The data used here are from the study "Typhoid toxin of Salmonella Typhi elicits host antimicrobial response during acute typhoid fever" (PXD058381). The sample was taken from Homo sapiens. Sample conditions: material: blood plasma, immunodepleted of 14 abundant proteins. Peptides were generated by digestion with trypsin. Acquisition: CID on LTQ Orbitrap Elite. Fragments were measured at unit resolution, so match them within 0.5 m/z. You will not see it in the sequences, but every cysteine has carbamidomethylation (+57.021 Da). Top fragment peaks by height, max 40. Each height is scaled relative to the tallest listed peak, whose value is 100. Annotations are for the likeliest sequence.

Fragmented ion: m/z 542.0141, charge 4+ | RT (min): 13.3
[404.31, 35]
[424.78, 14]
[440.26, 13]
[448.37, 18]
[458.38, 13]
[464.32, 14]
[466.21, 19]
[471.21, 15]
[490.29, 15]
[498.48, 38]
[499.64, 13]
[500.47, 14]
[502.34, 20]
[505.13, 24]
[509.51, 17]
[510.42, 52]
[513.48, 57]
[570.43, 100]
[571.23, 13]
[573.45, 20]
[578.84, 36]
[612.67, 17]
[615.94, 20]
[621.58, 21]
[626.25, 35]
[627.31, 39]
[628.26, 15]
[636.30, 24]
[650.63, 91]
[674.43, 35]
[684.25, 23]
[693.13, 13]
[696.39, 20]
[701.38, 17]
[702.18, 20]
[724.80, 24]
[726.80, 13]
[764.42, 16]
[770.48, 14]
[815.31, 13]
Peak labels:
636.30 y6
764.42 y7
490.29 y9++
570.43 y10++
627.31 y11++
578.84 y15+++
650.63 y17+++
701.38 b12++
First choice: DTSKVMNHICSKQDSISSK
ID confidence: confident, 99%
Competing matches: none in contention
Theoretical neutral mass: 2164.0253 Da
Species: Homo sapiens
Order taken from the database: D1-T2, S3-K4, V5-H8, S11-K12, D14-K19